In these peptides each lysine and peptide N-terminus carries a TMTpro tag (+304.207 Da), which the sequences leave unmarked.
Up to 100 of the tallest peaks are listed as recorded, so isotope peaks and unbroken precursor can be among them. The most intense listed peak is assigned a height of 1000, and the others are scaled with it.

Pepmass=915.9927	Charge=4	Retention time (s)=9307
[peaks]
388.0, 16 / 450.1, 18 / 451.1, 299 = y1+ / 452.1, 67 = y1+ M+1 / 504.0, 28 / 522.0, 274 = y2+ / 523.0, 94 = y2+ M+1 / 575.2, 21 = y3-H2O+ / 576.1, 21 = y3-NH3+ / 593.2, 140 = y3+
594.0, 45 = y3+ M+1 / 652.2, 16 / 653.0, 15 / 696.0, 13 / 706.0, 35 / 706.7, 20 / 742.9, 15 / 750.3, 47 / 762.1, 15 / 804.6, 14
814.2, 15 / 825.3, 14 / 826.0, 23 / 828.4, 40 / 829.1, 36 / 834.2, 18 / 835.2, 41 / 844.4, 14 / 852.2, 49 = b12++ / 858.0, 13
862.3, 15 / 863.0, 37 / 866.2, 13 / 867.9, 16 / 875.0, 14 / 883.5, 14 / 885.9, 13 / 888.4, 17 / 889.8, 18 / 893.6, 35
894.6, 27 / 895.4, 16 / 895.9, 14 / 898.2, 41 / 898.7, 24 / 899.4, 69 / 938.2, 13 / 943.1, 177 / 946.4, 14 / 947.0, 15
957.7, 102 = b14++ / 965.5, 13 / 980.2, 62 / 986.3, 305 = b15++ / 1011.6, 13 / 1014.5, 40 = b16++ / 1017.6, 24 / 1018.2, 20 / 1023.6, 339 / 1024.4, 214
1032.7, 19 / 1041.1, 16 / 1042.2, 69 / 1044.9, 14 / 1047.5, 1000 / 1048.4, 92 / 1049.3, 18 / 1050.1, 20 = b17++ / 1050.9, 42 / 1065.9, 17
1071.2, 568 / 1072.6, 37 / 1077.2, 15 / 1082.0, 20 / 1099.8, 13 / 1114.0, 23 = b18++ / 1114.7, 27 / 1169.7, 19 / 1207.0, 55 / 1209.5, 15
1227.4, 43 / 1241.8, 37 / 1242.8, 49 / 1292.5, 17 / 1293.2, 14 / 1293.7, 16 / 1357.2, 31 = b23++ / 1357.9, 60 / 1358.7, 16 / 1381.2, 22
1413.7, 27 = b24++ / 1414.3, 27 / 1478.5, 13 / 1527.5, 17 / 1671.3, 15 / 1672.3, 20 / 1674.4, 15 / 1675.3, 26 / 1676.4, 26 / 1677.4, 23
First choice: YALPNSEVM[Oxidation]IHQPLGGAQGQATEIEIAAK (almost certain)
Modified residues: oxidation on M9
Monoisotopic mass: 3659.9478 Da
Mass error: -1.7 ppm
Share of listed intensity explained: 27%
Backbone bonds with an ion: 11 of 28
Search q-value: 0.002
Neutral mass: 3659.942 Da
Residues the ladder does not order: Y1-Q12, P13-L14, G19-E23, E25-I26

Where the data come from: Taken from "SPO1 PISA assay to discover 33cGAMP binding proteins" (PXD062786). Species sampled: Bacillus phage SPO1. The study asks which proteins in Bacillus phage SPO1-infected cell lysate bind the bacterial immune signal 3′3′-cGAMP, as part of discovering the anti-CBASS protein Acb4. Lysates were incubated with buffer, 3′3′-cGAMP or 3′3′-cGG, heated across a temperature gradient, and the soluble proteins were compared by TMT-multiplexed proteome integral solubility alteration (PISA) proteomics. Sample details: material: phage-infected cell lysate; extract: soluble protein after heat treatment (PISA); multiplexed conditions: buffer control, 3′3′-cGAMP 200 µM, 3′3′-cGG 200 µM; heat gradient 48–58 °C. The enzyme used for digestion was trypsin. The measurements used Orbitrap Eclipse as the mass spectrometer and CID for fragmentation. Fragment tolerance: 0.5 m/z.